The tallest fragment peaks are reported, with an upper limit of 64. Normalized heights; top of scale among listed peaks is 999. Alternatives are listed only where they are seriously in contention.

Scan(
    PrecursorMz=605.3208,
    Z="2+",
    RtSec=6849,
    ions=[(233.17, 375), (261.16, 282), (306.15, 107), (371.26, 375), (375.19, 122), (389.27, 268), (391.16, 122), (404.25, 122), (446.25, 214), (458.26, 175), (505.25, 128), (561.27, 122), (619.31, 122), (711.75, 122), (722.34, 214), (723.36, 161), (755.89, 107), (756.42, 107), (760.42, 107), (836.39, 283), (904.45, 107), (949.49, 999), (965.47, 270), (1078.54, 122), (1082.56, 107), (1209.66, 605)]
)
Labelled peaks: 446.25: y4 | 836.39: y7 | 949.49: y8 | 261.16: b2 | 233.17: a2
Possible identities: {"FILNFEPMAK": 0.90}
Formula: C58H88N12O14S | Calculated mass: 1208.6264 Da | Explained intensity: 37% | Bonds covered: 3 of 9 | Source protein: Protein EFR3 B (D915_005938, A0A4E0RXZ9) | Organism: Fasciola hepatica | Stretches of unproven order: F1-I2, N4-E6, P7-K10

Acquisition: Organism(s): Fasciola hepatica. Conditions of this sample: material: extracellular vesicles from excretory-secretory products; time: adult stage, 5 h culture; extract: gravity flow dialysis isolation. Enzyme used for proteolysis: trypsin.